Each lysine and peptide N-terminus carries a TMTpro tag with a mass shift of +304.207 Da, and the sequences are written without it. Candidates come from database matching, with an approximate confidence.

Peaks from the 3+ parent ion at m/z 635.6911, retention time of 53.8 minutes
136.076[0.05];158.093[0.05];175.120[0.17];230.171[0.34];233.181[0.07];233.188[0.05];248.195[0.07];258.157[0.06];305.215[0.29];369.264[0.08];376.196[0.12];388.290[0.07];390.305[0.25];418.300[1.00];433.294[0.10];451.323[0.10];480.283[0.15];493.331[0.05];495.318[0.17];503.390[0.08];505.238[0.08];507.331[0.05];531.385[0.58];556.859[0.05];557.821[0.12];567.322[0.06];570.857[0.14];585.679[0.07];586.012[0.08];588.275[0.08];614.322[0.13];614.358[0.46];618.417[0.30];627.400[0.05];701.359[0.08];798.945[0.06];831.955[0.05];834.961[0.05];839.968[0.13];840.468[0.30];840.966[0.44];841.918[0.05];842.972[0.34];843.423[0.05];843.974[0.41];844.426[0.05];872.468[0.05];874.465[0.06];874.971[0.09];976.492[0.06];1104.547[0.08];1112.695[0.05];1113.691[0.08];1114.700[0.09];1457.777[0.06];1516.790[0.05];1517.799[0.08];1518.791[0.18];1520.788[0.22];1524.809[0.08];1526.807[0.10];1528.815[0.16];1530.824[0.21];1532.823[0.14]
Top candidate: KQFQLM[+15.9949]ENSR 0.90
PTMs: oxidation on M6 | Bonds covered: 7 of 9 | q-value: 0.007 | Protein: PALM2-AKAP2 fusion protein (Pakap, O54931) | Taxon: Mus musculus | Precursor neutral mass: 1904.051 Da | Order not fixed by the main ion series: F3-Q4, N8-S9
Peak annotations:
175.120 y1
376.196 y3
505.238 y4
369.264 b1++
433.294 b2++
570.857 b4++
627.400 b5++
158.093 y1-NH3
588.275 y5-CH4SO
701.359 y6-CH4SO
976.492 y8-CH4SO
1104.547 y9-CH4SO
614.358 prec-CH4SO+++
305.215 tag ion

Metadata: The sample material stems from Mus musculus. The sample: run type: fraction series; material: cerebellum; fraction: 20. Protein cleavage by trypsin. Acquisition: HCD on Orbitrap Exploris 480.